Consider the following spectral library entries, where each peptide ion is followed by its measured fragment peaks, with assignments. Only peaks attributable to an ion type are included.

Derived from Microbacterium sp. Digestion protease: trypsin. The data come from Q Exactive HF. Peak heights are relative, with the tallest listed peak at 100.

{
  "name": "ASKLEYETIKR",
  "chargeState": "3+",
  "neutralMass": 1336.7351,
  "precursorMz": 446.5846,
  "msms": [[102.055,19,"immonium E"],[131.081,14,"a2"],[136.076,100,"immonium Y"],[159.076,17,"b2"],[175.119,64,"y1"],[215.138,15,"internal TI"],[216.134,12,"internal SK"],[303.214,12,"y2"],[416.297,19,"y3"],[517.345,22,"y4"],[526.293,16,"y8++"],[646.386,11,"y5"],[809.449,39,"y6"],[938.487,21,"y7"]]
}
Estimated confidence: firm

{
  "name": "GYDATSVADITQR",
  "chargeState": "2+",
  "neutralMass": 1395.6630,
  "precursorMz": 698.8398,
  "msms": [[175.119,26,"y1"],[193.097,92,"a2"],[336.119,37,"b3"],[703.372,100,"y6"],[802.438,37,"y7"],[889.470,79,"y8"],[990.524,34,"y9"]]
}
Estimated confidence: firm